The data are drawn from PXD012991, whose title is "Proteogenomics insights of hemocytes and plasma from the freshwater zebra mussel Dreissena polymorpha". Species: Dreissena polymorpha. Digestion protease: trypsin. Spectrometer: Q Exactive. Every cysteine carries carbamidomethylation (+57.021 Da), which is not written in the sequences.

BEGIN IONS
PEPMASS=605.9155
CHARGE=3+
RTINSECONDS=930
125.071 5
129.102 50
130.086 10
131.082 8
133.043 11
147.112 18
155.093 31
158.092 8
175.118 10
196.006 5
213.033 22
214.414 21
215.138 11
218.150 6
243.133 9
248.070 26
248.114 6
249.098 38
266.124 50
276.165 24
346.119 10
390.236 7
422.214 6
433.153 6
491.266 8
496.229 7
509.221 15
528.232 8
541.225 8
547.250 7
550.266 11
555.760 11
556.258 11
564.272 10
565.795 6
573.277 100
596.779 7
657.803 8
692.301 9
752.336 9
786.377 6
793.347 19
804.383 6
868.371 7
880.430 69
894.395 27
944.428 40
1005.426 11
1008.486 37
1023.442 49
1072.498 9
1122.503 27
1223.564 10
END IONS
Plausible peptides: {"SCNACTVETNECKDK": 0.99}
Modified residues: only the fixed ones; Precursor error: +0.7 ppm; Intensity explained: 32%; Backbone bonds with an ion: 10 of 14; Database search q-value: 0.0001
Ion assignments:
147.112  y1
390.236  y3
550.266  y4
793.347  y6
894.395  y7
1023.442  y8
1122.503  y9
1223.564  y10
692.301  y11(2+)
248.070  b2
433.153  b4
129.102  y1-H2O
130.086  y1-NH3
1005.426  y8-H2O
346.119  internal-CNA
133.043  immonium C(cam)